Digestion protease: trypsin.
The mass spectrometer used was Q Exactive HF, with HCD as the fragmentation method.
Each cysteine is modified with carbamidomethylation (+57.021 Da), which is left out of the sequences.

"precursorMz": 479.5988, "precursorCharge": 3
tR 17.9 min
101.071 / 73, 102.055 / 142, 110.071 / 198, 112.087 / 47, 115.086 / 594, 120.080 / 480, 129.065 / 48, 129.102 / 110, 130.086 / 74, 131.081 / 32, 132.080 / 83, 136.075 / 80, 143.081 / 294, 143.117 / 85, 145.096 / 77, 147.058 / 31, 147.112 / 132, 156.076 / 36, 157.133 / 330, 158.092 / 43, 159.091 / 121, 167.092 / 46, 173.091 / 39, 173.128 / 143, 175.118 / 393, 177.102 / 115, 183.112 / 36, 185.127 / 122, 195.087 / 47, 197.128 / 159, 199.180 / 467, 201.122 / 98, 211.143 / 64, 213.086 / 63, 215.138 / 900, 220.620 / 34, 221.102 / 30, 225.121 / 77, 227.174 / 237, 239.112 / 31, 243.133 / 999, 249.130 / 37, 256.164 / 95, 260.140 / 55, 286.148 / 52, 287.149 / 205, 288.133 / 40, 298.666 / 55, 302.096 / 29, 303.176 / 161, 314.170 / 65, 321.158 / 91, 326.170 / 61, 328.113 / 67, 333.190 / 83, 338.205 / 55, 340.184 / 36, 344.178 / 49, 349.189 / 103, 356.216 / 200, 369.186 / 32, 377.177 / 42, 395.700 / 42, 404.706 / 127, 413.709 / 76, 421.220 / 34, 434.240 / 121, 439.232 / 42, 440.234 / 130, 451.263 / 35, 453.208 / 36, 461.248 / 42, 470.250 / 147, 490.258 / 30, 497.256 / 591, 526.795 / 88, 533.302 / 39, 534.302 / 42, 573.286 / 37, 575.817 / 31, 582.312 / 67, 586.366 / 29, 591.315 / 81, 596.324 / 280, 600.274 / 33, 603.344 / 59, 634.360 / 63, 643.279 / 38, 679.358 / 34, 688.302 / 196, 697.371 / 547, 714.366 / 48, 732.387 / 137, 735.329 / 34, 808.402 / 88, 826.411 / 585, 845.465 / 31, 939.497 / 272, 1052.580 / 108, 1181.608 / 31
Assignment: AAIELLETVGHQR
Assignment confidence: 99%
Modifications: none
Error: -2.6 ppm
Cleavages seen: 11 of 12
Neutral mass: 1435.775 Da
Ion assignments:
101.071  Imm-Q
102.055  Imm-E
110.071  Imm-H
112.087  Imm-R-17
115.086  a2
143.081  b2
157.133  internal AI-28
158.092  y1-17
167.092  internal GH-28
173.128  internal TV-28
175.118  y1
183.112  internal TV-18
185.127  internal AI
195.087  internal GH
199.180  internal LL-28
201.122  internal TV
215.138  internal IE-28
220.620  y3^2+
225.121  internal IE-18
227.174  internal LL
243.133  internal IE
249.130  y4^2+
256.164  b3
286.148  y2-17
298.666  y5^2+
303.176  y2
314.170  internal AIE
326.170  internal LET-18
338.205  internal IEL-18
340.184  y6-18^2+
344.178  internal LET
349.189  y6^2+
356.216  internal IEL
404.706  y7-18^2+
413.709  y7^2+
440.234  y3
461.248  y8-18^2+
470.250  y8^2+
497.256  y4
526.795  y9^2+
582.312  y10-18^2+
591.315  y10^2+
596.324  y5
679.358  y6-18
697.371  y6
808.402  y7-18
826.411  y7
939.497  y8
1052.580  y9